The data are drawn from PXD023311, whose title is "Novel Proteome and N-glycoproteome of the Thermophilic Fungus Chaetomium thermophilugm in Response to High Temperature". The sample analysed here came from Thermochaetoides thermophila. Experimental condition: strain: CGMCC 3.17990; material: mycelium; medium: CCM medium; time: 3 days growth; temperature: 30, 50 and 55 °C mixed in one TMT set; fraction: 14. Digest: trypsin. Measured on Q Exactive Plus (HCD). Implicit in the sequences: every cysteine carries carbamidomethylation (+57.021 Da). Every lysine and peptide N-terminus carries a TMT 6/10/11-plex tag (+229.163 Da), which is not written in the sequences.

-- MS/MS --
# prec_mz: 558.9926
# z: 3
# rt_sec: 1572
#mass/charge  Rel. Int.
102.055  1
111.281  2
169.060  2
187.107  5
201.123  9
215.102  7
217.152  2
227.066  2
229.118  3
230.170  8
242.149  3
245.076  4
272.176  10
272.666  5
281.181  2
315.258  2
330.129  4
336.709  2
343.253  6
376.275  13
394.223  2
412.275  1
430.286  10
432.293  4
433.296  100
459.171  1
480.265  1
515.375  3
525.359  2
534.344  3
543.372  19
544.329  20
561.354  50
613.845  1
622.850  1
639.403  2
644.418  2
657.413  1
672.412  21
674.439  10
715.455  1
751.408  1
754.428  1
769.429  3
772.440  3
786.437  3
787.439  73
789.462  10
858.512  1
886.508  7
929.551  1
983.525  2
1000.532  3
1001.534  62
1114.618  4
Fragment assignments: 376.275 y1, 433.296 y2, 217.152 y2^2, 561.354 y3, 281.181 y3^2, 674.439 y4, 789.462 y5, 343.253 b1, 430.286 b2, 543.372 b3, 672.412 b4, 787.439 b5, 886.508 b6, 1001.534 b7, 1114.618 b8, 544.329 y3-17, 272.666 y3-17^2, 657.413 y4-17, 772.440 y5-17, 412.275 b2-18, 525.359 b3-18, 769.429 b5-18, 983.525 b7-18, 315.258 a1, 515.375 a3, 644.418 a4, 858.512 a6, 187.107 int(DV-28), 201.123 int(SI), 215.102 int(DV), 227.066 int(ED-18), 229.118 int(DL), 242.149 int(LQ), 245.076 int(ED), 330.129 int(DVD), 459.171 int(EDVD), 102.055 imm(E), 230.170 whole tag
Candidate: LSIEDVDLQGK
Confidence in the match: high, 99%
Calculated monoisotopic mass: 1673.9605 Da
Mass error: -2.7 ppm
Bonds covered: 10 of 10
Neutral mass: 1673.956 Da
Residues whose order the peaks leave open: none